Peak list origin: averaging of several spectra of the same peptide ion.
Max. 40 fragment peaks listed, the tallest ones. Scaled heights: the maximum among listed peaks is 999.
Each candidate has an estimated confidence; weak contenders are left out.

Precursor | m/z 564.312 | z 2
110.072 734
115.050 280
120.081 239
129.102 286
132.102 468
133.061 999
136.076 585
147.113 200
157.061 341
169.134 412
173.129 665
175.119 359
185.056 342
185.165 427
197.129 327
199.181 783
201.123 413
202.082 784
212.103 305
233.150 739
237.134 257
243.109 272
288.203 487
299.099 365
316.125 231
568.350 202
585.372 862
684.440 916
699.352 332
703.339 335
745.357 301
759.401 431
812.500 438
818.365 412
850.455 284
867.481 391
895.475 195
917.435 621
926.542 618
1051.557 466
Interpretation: SNNQVRPVTL (99%)
Mods: none
Monoisotopic mass: 1126.6095 Da
Bonds covered: 7 of 9
Taxon: Escherichia coli
Fragment annotation:
* 132.102 = y1
* 185.056 = b2-NH3
* 202.082 = b2
* 233.150 = y2
* 299.099 = b3-NH3
* 316.125 = b3
* 568.350 = y5-NH3
* 585.372 = y5
* 684.440 = y6
* 699.352 = b6
* 812.500 = y7
* 867.481 = a8
* 895.475 = b8
* 926.542 = y8

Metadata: Sample source (organism): Escherichia coli. Ion dissociation was performed by HCD.